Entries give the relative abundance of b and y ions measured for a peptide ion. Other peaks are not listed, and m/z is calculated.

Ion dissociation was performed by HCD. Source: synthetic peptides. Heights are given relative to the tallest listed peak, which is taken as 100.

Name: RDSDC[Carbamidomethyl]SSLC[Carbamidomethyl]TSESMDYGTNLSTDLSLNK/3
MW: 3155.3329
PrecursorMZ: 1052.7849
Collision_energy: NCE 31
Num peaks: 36
131.0815 5 y2^2
147.1128 29 y1
261.1557 93 y2
317.6161 14 b5^2
374.2398 18 y3
461.1902 9 b8^2
461.2718 97 y4
474.1943 28 b4
541.2055 17 b9^2
574.3559 22 y5
591.7293 17 b10^2
634.2250 14 b5
689.3828 32 y6
713.3646 20 y13^2
721.2570 19 b6
743.2827 8 b13^2
790.4305 76 y7
808.2890 45 b7
866.3164 2 b15^2
877.4625 100 y8
921.3730 90 b8
987.9517 18 y18^2
990.5466 15 y9
1081.4037 43 b9
1104.5895 53 y10
1140.4462 4 b20^2
1182.4514 38 b10
1205.6372 16 y11
1262.6587 96 y12
1269.4834 6 b11
1398.5260 24 b12
1425.7220 41 y13
1485.5581 32 b13
1540.7489 21 y14
1616.5985 2 b14
1731.6255 29 b15

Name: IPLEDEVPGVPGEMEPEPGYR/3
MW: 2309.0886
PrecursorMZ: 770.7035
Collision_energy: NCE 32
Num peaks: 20
175.1190 100 y1
211.1441 19 b2
246.6319 4 y4^2
338.1823 8 y2
492.2565 23 y4
631.2795 26 y11^2
697.3403 29 b6
718.3519 56 y6
796.4087 12 b7
847.3945 22 y7
871.9064 9 y16^2
893.4615 5 b8
929.4198 6 y17^2
950.4829 16 b9
978.4349 10 y8
993.9411 5 y18^2
1049.5514 19 b10
1107.4775 2 y9
1164.4990 5 y10
1261.5518 10 y11

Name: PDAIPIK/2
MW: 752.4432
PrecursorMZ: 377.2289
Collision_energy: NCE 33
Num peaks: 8
147.1128 100 y1
213.0870 10 b2
260.1969 15 y2
284.1241 41 b3
397.2082 10 b4
470.3337 26 y4
494.2609 9 b5
656.3978 11 y6

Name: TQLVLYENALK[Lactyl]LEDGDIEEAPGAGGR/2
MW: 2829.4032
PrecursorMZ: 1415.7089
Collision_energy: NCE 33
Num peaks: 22
230.1135 55 b2
289.1619 13 y3
343.1976 53 b3
417.2205 7 y5
442.2660 21 b4
514.2732 100 y6
555.3501 9 b5
585.3104 47 y7
714.3529 18 y8
843.3955 20 y9
843.4025 20 y16^2
956.4796 26 y10
1032.5360 11 b9
1071.5065 10 y11
1128.5280 42 y12
1243.5549 26 y13
1372.5975 34 y14
1485.6816 46 y15
1685.7977 32 y16
1798.8817 17 y17
1869.9188 8 y18
1983.9618 9 y19

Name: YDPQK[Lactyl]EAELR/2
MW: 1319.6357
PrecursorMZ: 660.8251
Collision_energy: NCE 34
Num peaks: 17
175.1190 11 y1
279.0975 8 b2
288.2030 25 y2
409.2243 1 y6^2
417.2456 5 y3
473.2536 5 y7^2
488.2827 15 y4
504.2089 1 b4
521.7800 100 y8^2
579.2935 1 y9^2
617.3253 29 y5
704.3250 1 b5
817.4414 55 y6
904.4047 1 b7
945.5000 23 y7
1042.5527 50 y8
1157.5797 3 y9

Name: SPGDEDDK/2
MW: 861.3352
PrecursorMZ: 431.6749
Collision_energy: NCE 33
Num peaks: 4
147.1128 88 y1
185.0921 23 b2
242.1135 11 b3
357.1405 100 b4

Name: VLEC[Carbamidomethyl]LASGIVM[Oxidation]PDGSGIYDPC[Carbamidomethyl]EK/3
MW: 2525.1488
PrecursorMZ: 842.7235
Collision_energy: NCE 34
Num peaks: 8
147.1128 60 y1
213.1598 100 b2
276.1554 37 y2
324.6365 23 y5^2
342.2024 21 b3
830.4077 13 b8
981.4346 34 y8
1125.4882 43 y10

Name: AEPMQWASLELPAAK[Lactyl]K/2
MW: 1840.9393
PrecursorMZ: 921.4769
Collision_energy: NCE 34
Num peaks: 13
147.1128 16 y1
201.0870 7 b2
298.1397 10 b3
347.2289 26 y2
418.2660 22 y3
489.3031 7 y4
586.3559 100 y5
699.4399 30 y6
828.4825 17 y7
941.5666 9 y8
1028.5986 33 y9
1099.6357 31 y10
1285.7151 22 y11

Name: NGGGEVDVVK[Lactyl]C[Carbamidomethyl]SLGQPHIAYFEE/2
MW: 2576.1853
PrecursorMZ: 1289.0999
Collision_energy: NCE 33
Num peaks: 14
172.0717 21 b2
229.0931 19 b3
286.1146 19 b4
415.1572 51 b5
424.1714 11 y3
514.2256 12 b6
629.2526 56 b7
728.3210 37 b8
827.3893 15 b9
908.4149 15 y7
1005.4677 100 y8
1190.5476 42 y10
1303.6317 13 y11
1390.6637 23 y12

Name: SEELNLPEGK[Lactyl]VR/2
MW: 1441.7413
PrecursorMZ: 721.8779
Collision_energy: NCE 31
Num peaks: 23
175.1190 8 y1
217.0819 31 b2
274.1874 2 y2
346.1245 29 b3
379.2138 4 y6^2
435.7558 1 y7^2
459.2086 6 b4
474.3035 1 y3
531.3250 8 y4
549.3193 1 y9^2
573.2515 7 b5
585.2878 1 b10^2
660.3675 3 y5
678.3619 1 y11^2
686.3356 7 b6
757.4203 100 y6
870.5043 17 y7
912.4309 1 b8
969.4524 1 b9
984.5472 25 y8
1097.6313 6 y9
1169.5685 1 b10
1226.6740 3 y10

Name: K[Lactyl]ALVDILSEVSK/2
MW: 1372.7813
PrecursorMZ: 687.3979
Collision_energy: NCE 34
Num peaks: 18
147.1128 6 y1
234.1448 20 y2
272.1605 75 b2
333.2133 16 y3
385.2445 100 b3
462.2558 11 y4
484.3130 7 b4
549.2878 29 y5
599.3399 5 b5
662.3719 26 y6
712.4240 3 b6
775.4560 12 y7
825.5081 1 b7
890.4829 65 y8
989.5513 51 y9
1041.5826 1 b9
1102.6354 59 y10
1173.6725 22 y11

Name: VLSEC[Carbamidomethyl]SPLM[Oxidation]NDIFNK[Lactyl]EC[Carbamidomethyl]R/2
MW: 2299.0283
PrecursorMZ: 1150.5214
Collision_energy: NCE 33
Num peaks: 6
175.1190 91 y1
213.1598 100 b2
300.1918 59 b3
335.1496 11 y2
429.2344 32 b4
707.8081 13 y10^2